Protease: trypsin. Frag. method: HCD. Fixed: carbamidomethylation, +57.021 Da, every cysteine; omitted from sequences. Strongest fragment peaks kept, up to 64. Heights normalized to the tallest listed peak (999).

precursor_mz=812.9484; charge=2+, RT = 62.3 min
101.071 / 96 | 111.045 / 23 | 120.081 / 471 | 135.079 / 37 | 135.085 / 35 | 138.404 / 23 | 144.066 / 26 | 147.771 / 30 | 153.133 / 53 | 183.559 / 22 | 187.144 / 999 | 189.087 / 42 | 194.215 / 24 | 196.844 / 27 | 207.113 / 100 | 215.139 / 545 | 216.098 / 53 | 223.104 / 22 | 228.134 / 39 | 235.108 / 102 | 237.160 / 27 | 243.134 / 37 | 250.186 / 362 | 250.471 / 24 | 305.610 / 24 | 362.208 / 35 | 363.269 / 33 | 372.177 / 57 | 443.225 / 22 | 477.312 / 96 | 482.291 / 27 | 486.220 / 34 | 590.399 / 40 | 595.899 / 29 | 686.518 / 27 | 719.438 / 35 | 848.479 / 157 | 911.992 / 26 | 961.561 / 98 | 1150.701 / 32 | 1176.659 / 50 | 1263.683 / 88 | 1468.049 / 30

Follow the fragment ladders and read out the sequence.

Precursor at m/z 812.9484 and 2+, hence neutral mass 1623.882 Da.

y ions, from the C-terminus, starting at water plus a proton (19.018):
y1 153.133: +134.115 = K(+6.02)
y2 250.186: +97.053 = P
y3 363.269: +113.083 = L/I
y4 477.312: +114.043 = N
y5 590.399: +113.087 = L/I
y6 719.438: +129.039 = E
y7 848.479: +129.041 = E
y8 961.561: +113.082 = L/I
y10 1176.659: +215.098 = maybe N + T, or Q + S; order not shown
y11 1263.683: +87.024 = S
Difference between MH+ and the last y ion: 361.21 = a gap (residues unknown)

b-ion ladder, read starting at the N-terminus, from a single proton (1.007):
b2 215.139: +214.132 = maybe L/I + T; order not shown
b3 362.208: +147.069 = F

So far the sequence reads [gap 214.132]FS[gap 215.098]LEELNLPK[Label:13C(6)], with masses in place of the unread parts. Leu and Ile weigh the same, so both are written L.

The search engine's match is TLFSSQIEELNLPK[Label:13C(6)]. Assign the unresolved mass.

214.132 = TL (calculated 214.132)
215.098 = SQ (calculated 215.091)
The peptide's calculated mass is 1623.882 Da.

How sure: 99%
Peak labels:
- y1 +K[Label:13C(6)], 153.133
- y2 +P, 250.186
- y3 +L, 363.269
- y4 +N, 477.312
- y5 +L, 590.399
- y6 +E, 719.438
- y7 +E, 848.479
- y8 +I, 961.561
- y10 +SQ, 1176.659
- y11 +S, 1263.683
- b2 +TL, 215.139
- b3 +F, 362.208
- a2, 187.144
- int(FS-CO), 207.113
- int(SQ), 216.098
- int(LN), 228.134
- int(FS), 235.108
- int(IE), 243.134
- int(IEE), 372.177
- int(EELN), 486.220
- immonium Q, 101.071
- immonium F, 120.081